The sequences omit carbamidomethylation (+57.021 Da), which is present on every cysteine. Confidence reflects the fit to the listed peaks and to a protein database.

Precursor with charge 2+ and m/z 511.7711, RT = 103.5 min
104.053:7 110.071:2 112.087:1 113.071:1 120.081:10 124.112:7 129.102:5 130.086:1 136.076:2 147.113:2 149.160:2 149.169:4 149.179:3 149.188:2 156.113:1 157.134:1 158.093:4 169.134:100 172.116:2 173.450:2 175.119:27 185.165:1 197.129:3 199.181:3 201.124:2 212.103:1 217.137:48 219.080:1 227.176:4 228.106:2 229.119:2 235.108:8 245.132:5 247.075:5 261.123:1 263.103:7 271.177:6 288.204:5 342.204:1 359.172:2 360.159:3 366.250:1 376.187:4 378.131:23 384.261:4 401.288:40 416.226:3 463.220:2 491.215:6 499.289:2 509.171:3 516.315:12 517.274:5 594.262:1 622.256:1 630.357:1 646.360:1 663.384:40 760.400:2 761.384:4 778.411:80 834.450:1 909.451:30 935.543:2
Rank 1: LMDFDLLR
P(correct): 99%
PTMs: none
Molecular formula: C46H75N11O13S
Precursor mass error: +1.0 ppm
Explained intensity: 71%
Neutral mass: 1021.528 Da
Fragment annotation: 104.053: immonium M, 112.087: immonium R-NH3, 120.081: immonium F, 158.093: y1-NH3, 175.119: y1, 199.181: int LL-CO, 201.124: int DL-CO, 217.137: a2, 219.080: int MD-CO, 227.176: int LL, 229.119: int DL, 235.108: int DF-CO, 245.132: b2, 247.075: int MD, 263.103: int DF, 271.177: y2-NH3, 288.204: y2, 342.204: int DLL, 360.159: b3, 376.187: int FDL, 378.131: int DFD, 384.261: y3-NH3, 401.288: y3, 491.215: int DFDL, 499.289: y4-NH3, 509.171: int MDFD, 516.315: y4, 594.262: a5, 622.256: b5, 646.360: y5-NH3, 663.384: y5, 760.400: y6-H2O, 761.384: y6-NH3, 778.411: y6, 909.451: y7

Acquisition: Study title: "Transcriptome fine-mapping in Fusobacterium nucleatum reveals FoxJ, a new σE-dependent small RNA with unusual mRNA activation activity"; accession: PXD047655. Organism: Fusobacterium nucleatum subsp. nucleatum ATCC 23726. Recorded for this sample: strain: ATCC 23726; material: cells; genome: NZ_CP028109.1. For digestion, trypsin was used. Which instrument and fragmentation? Orbitrap Fusion and HCD.